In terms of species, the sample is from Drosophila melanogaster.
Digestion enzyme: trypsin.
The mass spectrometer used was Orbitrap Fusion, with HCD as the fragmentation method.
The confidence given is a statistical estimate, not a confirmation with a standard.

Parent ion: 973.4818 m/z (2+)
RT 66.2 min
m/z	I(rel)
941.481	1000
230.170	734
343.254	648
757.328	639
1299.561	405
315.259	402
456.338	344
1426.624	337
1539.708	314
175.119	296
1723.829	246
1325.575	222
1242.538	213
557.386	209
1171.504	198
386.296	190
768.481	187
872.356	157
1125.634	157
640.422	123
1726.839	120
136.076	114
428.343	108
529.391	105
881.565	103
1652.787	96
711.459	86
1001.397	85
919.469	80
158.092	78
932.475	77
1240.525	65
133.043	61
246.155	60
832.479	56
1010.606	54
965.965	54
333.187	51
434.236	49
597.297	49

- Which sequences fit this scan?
  [TMT6plex]-LLTM[Oxidation]AGIEDC[Carbamidomethyl]YTSAR
P(correct): 99%

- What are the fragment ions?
  175.119: y1, 246.155: y2, 333.187: y3, 434.236: y4, 597.297: y5, 757.328: y6, 872.356: y7, 1001.397: y8, 1171.504: y10, 1242.538: y11, 343.254: b1, 456.338: b2, 557.386: b3, 832.479: b6, 158.092: y1-NH3, 1325.575: y12-CH4SO, 1426.624: y13-CH4SO, 1539.708: y14-CH4SO, 640.422: b4-CH4SO, 711.459: b5-CH4SO, 768.481: b6-CH4SO, 881.565: b7-CH4SO, 1010.606: b8-CH4SO, 1125.634: b9-CH4SO, 315.259: a1, 428.343: a2, 529.391: a3, 941.481: parent-CH4SO++, 133.043: immonium C(cam), 136.076: immonium Y, 230.170: tag ion

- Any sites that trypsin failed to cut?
  No, none.

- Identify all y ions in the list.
  y1, y2, y3, y4, y5, y6, y7, y8, y10 and y11.